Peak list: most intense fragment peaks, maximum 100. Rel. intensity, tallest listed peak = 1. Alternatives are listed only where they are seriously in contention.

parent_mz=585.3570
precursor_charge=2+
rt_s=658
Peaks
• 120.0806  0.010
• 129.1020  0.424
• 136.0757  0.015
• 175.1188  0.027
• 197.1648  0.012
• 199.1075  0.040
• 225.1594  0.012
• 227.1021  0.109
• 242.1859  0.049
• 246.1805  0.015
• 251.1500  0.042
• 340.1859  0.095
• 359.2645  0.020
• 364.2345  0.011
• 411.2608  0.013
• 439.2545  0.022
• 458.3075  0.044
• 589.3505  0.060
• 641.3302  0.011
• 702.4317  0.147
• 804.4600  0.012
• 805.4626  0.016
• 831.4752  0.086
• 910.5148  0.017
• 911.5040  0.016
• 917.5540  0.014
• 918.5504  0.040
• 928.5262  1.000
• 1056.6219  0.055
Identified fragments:
175.1188 y1
199.1075 int(PE-CO)
225.1594 b2-NH3
227.1021 int(PE)
242.1859 b2
340.1859 int(PEL)
458.3075 y4
589.3505 y5
641.3302 int(PELMGL)
702.4317 y6
831.4752 y7
910.5148 y8-H2O
911.5040 y8-NH3
928.5262 y8
1056.6219 y9
Plausible peptides:
1. LKPELMGLIR (confidence 0.99)
Formula: C53H96N14O13S
Mass error: -0.6 ppm
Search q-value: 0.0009
Residues whose order the peaks leave open: G7-I9

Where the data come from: The protease used was trypsin. The peptides were measured on Orbitrap Fusion Lumos.